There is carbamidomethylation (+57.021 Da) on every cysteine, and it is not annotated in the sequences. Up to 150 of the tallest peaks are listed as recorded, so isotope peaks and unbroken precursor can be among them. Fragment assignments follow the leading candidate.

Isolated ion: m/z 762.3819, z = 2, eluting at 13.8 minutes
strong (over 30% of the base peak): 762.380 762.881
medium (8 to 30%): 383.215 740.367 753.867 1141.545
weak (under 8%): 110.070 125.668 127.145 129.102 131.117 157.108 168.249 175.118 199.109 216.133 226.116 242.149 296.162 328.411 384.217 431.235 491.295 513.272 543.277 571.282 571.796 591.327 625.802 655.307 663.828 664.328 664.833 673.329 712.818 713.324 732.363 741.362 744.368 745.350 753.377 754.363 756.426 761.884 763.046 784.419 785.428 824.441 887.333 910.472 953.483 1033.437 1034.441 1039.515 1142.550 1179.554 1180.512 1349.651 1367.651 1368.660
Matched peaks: y1 = 175.118, y3 = 383.215, y7 = 824.441, y8 = 953.483, y12 = 1367.651, b5 = 571.282, b10 = 1141.545, b12 = 1349.651, y1-H2O = 157.108, p-H2O++ = 753.377, p-NH3++ = 753.867, p++ = 762.380, Imm-H = 110.070, y3 isotope = 384.217, p-NH3++ isotope = 754.363, p++ isotope = 762.881, b10 isotope = 1142.550, y12 isotope = 1368.660
Peptide matches:
* RTSPEELVNDHAR: high, 99%
PTMs: none | Share of listed intensity explained: 70% | Cleavages seen: 5 of 12 | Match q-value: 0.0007 | Measured neutral mass: 1522.749 Da | Residues whose order the peaks leave open: T2-E5, L7-D10, H11-A12

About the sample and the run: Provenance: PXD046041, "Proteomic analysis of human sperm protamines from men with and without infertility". The sample originates from Homo sapiens. Sample conditions: material: sperm; extract: acid-extracted protamines, gel bands of protamine 1 and 2. Proteins were subjected to digestion with trypsin. Instrument of acquisition: Orbitrap Fusion Lumos.